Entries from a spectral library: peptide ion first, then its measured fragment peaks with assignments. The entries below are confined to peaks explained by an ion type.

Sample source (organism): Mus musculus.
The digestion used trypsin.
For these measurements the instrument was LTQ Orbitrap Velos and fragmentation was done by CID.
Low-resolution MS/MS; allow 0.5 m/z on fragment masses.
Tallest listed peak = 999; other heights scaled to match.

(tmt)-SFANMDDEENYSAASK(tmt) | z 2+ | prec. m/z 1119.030
463.30 (305) [y_2],
464.32 (170) [b_2],
534.37 (304) [y_3],
535.35 (163) [b_3],
605.41 (196) [y_4],
649.43 (256) [b_4],
692.51 (343) [y_5],
693.48 (125) [y_5 iso1],
780.47 (191) [b_5],
855.45 (224) [y_6],
895.42 (853) [b_6],
969.54 (378) [y_7],
970.41 (244) [y_7 iso1],
993.40 (110) [b_7-NH3],
1010.43 (999) [b_7],
1011.43 (773) [b_7 iso1],
1080.60 (120) [y_8-H2O],
1098.49 (225) [y_8],
1210.56 (178) [y_9-NH3],
1227.51 (761) [y_9],
1268.56 (271) [b_9],
1342.65 (569) [y_10],
1382.68 (153) [b_10],
1457.59 (251) [y_11],
1545.67 (117) [b_11],
1588.65 (120) [y_12],
1686.62 (192) [b_13-NH3],
1702.67 (130) [y_13],
1703.62 (310) [b_13],
1704.69 (242) [b_13 iso1],
1774.67 (299) [b_14],
1775.65 (343) [b_14 iso1],
1844.66 (110) [b_15-NH3]
Confidence in the match: secure, 99%

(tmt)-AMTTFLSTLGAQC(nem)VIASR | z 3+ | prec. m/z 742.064
262.12 (109) [y_2],
333.20 (244) [y_3],
446.32 (251) [y_4],
447.76 (370) [b_6^2],
545.40 (88) [y_5],
571.93 (97) [y_10^2],
589.50 (999) [b_9-H2O^2],
598.42 (193) [b_9^2],
617.93 (77) [b_10-H2O^2],
626.89 (532) [b_10^2],
662.43 (382) [b_11^2],
726.45 (98) [b_12^2],
773.37 (268) [y_6],
774.46 (116) [y_6 iso1],
781.43 (233) [b_5],
840.52 (450) [b_13^2],
890.02 (714) [b_14^2],
894.49 (172) [b_6],
901.41 (294) [y_7],
946.54 (971) [b_15^2],
972.44 (205) [y_8],
973.37 (107) [y_8 iso1],
981.83 (638) [b_16^2],
1025.57 (328) [b_17^2],
1029.45 (967) [y_9],
1030.44 (316) [y_9 iso1],
1064.55 (134) [b_8-H2O],
1142.56 (78) [y_10],
1195.56 (81) [b_9]
Confidence in the match: secure, 99%

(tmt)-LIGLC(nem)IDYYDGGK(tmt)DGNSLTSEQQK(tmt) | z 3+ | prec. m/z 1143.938
456.34 (77) [b_2],
513.44 (94) [b_3],
632.46 (88) [y_3 or y_9^2],
848.46 (94) [y_5],
949.43 (70) [y_6],
953.91 (896) [y_14^2],
1055.76 (999) [b_14^2],
1082.58 (350) [b_7],
1083.63 (276) [b_7 iso1],
1093.16 (127) [y_16^2],
1132.23 (101) [b_16-H2O^2],
1174.80 (629) [y_17^2],
1232.10 (111) [y_18^2 or b_18-H2O^2],
1289.14 (78) [y_19^2],
1320.59 (509) [y_10],
1321.67 (372) [y_10 iso1],
1400.15 (241) [b_21^2],
1402.88 (136) [y_20^2],
1459.58 (75) [y_21^2],
1488.14 (328) [y_22^2],
1523.63 (491) [b_10],
1524.70 (480) [b_10 iso1],
1528.11 (87) [b_23^2],
1544.51 (393) [y_23^2]
Confidence in the match: secure, 99%